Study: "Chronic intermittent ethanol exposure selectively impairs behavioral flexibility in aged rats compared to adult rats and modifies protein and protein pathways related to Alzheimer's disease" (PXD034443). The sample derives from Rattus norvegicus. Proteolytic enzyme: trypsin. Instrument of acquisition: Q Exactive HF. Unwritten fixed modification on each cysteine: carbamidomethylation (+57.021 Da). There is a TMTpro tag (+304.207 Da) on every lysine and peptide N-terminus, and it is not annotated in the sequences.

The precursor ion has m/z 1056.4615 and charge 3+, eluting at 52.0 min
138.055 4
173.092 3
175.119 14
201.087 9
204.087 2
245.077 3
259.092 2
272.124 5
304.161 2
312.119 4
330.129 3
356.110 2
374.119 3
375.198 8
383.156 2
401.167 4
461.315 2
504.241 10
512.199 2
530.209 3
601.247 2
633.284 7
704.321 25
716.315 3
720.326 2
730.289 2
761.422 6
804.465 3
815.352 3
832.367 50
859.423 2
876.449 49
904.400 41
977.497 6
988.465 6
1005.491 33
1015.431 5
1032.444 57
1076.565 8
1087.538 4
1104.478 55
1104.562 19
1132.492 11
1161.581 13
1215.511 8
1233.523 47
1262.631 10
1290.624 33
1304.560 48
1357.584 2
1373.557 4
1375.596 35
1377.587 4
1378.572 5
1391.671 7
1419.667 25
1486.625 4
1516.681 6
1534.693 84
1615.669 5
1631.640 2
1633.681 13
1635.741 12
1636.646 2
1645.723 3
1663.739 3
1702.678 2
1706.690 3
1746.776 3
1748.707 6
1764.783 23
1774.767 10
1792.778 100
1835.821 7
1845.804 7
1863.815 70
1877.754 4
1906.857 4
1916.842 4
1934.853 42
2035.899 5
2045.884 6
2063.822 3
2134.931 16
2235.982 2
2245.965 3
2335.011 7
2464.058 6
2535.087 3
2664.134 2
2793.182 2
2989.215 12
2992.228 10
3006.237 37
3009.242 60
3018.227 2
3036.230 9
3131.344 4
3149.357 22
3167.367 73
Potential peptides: {"RGGGEDEVGEEDEEAAEAEAEAEEAER": "99%"}
Mods: only the fixed ones
Formula: C119[13C]7H196N34[15N]2O59
Error: +0.2 ppm
Cleavages seen: 23 of 26
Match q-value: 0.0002
From protein: Neurosecretory protein VGF (Vgf, P20156)
Taxon: Rattus norvegicus
Neutral mass: 3166.363 Da
Stretches of unproven order: G2-E5
Labelled peaks:
- y1+, 175.119
- y2+, 304.161
- y3+, 375.198
- y4+, 504.241
- y5+, 633.284
- y6+, 704.321
- y8+, 904.400
- y10+, 1104.478
- y11+, 1233.523
- y12+, 1304.560
- y13+, 1375.596
- y15+, 1633.681
- y16+, 1748.707
- y17+, 1877.754
- y19+, 2063.822
- b1+, 461.315
- b5+, 761.422
- b6+, 876.449
- b7+, 1005.491
- b8+, 1104.562
- b9+, 1161.581
- b10+, 1290.624
- b11+, 1419.667
- b12+, 1534.693
- b13+, 1663.739
- b13++, 832.367
- b14+, 1792.778
- b15+, 1863.815
- b16+, 1934.853
- b17++, 1032.444
- b18+, 2134.931
- b19++, 1132.492
- b20+, 2335.011
- b21+, 2464.058
- b22+, 2535.087
- b23+, 2664.134
- b24+, 2793.182
- y7-H2O+, 815.352
- y9-H2O+, 1015.431
- y11-H2O+, 1215.511
- y13-H2O+, 1357.584
- y14-H2O+, 1486.625
- y15-H2O+, 1615.669
- b6-NH3+, 859.423
- b7-NH3+, 988.465
- b8-NH3+, 1087.538
- b12-H2O+, 1516.681
- b13-H2O+, 1645.723
- b14-H2O+, 1774.767
- b15-H2O+, 1845.804
- b16-H2O+, 1916.842
- b17-H2O+, 2045.884
- b19-H2O+, 2245.965
- a7+, 977.497
- a8+, 1076.565
- a10+, 1262.631
- a11+, 1391.671
- a13+, 1635.741
- a14+, 1764.783
- a15+, 1835.821
- a16+, 1906.857
- parent+, 3167.367
- int EA-CO, 173.092
- int EA, 201.087
- int ED, 245.077
- int EE, 259.092
- int EAA, 272.124
- int EEA-H2O, 312.119
- int EEA, 330.129
- int EDE-H2O, 356.110
- int EDE, 374.119
- int DEVG, 401.167